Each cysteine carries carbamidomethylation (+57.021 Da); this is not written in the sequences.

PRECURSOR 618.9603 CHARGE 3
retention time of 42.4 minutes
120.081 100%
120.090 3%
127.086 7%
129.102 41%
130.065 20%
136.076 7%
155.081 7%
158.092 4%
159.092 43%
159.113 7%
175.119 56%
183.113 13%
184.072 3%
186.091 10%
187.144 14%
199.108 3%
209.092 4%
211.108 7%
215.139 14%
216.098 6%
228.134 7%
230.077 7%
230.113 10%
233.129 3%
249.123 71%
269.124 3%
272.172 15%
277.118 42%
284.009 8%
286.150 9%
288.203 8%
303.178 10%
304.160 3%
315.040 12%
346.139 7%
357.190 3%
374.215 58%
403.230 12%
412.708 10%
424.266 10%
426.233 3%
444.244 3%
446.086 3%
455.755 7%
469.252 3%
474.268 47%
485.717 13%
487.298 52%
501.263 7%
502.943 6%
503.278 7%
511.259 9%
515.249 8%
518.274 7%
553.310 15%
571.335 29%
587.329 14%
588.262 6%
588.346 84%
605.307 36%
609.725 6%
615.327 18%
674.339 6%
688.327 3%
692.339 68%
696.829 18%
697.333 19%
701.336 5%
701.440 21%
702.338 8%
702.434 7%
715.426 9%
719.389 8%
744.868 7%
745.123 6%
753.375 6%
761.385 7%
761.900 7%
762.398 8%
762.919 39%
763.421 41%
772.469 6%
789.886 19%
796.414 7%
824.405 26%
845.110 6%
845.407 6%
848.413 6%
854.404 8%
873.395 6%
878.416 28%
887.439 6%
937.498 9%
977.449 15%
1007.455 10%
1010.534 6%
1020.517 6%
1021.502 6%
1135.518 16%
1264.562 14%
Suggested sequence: FESVKEQEWSMAVER (high)
Modified residues: none; Formula: C81H123N21O27S; Precursor mass error: -1.5 ppm; Protein: Inositol polyphosphate 5-phosphatase OCRL (OCRL, Q01968); Protein's organism: Homo sapiens; Precursor neutral mass: 1853.859 Da; Order not fixed by the main ion series: S3-V4
Marked peaks: 120.08 -> imm(F); 158.09 -> y1-NH3; 159.09 -> imm(W); 175.12 -> y1; 249.12 -> a2; 277.12 -> b2; 286.15 -> y2-H2O; 304.16 -> y2; 346.14 -> b3-H2O; 403.23 -> y3; 444.24 -> int ESVK; 474.27 -> y4; 515.25 -> int KEQE; 605.31 -> y5; 692.34 -> y6; 696.83 -> y11^2; 697.33 -> y11^2 13C; 702.34 -> b6-H2O; 789.89 -> y13^2; 848.41 -> b7; 854.40 -> y14^2; 878.42 -> y7; 977.45 -> b8; 1007.46 -> y8; 1135.52 -> y9; 1264.56 -> y10

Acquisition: The analysed material came from Homo sapiens. Fragmentation | HCD.